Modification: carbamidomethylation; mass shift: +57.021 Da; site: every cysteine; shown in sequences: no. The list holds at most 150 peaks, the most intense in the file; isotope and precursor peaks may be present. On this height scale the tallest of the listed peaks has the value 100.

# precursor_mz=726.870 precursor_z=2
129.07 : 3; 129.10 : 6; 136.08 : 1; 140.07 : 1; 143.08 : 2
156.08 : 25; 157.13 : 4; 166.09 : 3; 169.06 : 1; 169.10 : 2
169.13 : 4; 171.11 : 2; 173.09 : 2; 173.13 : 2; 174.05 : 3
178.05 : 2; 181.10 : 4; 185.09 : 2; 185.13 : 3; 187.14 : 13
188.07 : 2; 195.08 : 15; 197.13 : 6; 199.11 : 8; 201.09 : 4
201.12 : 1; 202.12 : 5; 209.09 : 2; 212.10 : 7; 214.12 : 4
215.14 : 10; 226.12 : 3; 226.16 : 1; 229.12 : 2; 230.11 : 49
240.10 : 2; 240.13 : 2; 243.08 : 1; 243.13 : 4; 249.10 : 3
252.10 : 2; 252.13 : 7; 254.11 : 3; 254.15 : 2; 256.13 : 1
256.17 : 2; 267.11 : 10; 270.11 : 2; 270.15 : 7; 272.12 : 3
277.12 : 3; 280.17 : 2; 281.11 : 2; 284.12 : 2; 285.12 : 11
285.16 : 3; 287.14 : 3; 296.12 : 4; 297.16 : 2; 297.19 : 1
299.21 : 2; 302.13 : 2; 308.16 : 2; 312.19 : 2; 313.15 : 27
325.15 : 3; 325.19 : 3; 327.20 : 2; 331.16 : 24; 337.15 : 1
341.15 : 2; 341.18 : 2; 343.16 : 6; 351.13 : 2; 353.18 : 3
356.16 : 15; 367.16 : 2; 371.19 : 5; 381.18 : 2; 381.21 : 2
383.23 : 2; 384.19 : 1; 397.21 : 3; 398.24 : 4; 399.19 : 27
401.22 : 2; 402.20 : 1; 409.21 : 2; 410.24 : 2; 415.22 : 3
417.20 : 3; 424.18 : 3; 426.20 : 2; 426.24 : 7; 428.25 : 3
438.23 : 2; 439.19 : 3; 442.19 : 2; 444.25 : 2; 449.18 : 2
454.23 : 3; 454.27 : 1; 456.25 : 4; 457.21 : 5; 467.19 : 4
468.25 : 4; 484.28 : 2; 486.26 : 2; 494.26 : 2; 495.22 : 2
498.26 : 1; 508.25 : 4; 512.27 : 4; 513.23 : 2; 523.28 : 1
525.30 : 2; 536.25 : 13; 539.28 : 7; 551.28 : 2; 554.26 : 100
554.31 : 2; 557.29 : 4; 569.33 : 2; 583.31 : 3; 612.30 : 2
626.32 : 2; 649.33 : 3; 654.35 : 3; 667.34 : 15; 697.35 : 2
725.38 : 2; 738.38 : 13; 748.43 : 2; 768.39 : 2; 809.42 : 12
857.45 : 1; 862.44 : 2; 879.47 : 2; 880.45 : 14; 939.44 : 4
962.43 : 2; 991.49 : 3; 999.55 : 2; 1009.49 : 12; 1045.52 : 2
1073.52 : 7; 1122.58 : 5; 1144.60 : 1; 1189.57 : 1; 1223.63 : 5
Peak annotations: 156.08 (y1) | 285.12 (y2) | 356.16 (y3) | 457.21 (y4) | 554.26 (y5) | 667.34 (y6) | 738.38 (y7) | 809.42 (y8) | 880.45 (y9) | 1009.49 (y10) | 1122.58 (y11) | 1223.63 (y12) | 230.11 (b2) | 331.16 (b3) | 444.25 (b4) | 267.11 (y2-18) | 439.19 (y4-18) | 536.25 (y5-18) | 649.33 (y6-18) | 862.44 (y9-18) | 991.49 (y10-18) | 212.10 (b2-18) | 313.15 (b3-18) | 426.24 (b4-18) | 626.32 (b6-18) | 697.35 (b7-18) | 768.39 (b8-18) | 202.12 (a2) | 143.08 (int AA) | 157.13 (int AL-28) | 171.11 (int PT-28) | 173.09 (int TA) | 181.10 (int PT-18) | 185.13 (int AL) | 187.14 (int TL-28) | 197.13 (int TL-18) | 199.11 (int PT) | 201.09 (int EA) | 214.12 (int AAA) | 215.14 (int TL) | 243.13 (int LE) | 252.13 (int PTA-18) | 254.11 (int EAA-18) | 256.17 (int AAL) | 270.15 (int PTA) | 272.12 (int EAA) | 284.12 (int TAE-18) | 302.13 (int TAE) | 312.19 (int LPT) | 327.20 (int AAAL) | 343.16 (int EAAA) | 383.23 (int ALPT) | 399.19 (int PTAE) | 415.22 (int TLEA)
Best match: TQTLEAAALPTAEH, 0.99
Modified residues: none
Elemental formula: C62H101N17O23
Matched intensity: 69%
Cleavages seen: 12 of 13
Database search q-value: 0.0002
Source protein: Pyruvate dehydrogenase E1 component subunit beta, mitochondrial (pdhb-1, O44451)
Location: 327-340

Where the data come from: The sample was obtained from Caenorhabditis elegans. Recorded for this sample: strain: syp-4::ha(ie29); gfp::cosa-1(meIs8); genotype: HA-tagged SYP-4, GFP-tagged COSA-1; material: meiotic nuclei from germline; time: young adult (48 hours after L1); medium: peptone-enriched nematode growth medium with E. coli OP50; treatment: bait: anti-HA antibody (SYP-4::HA); extract: anti-HA immunoprecipitation, in-gel digestion. Proteolytic enzyme: chymotrypsin.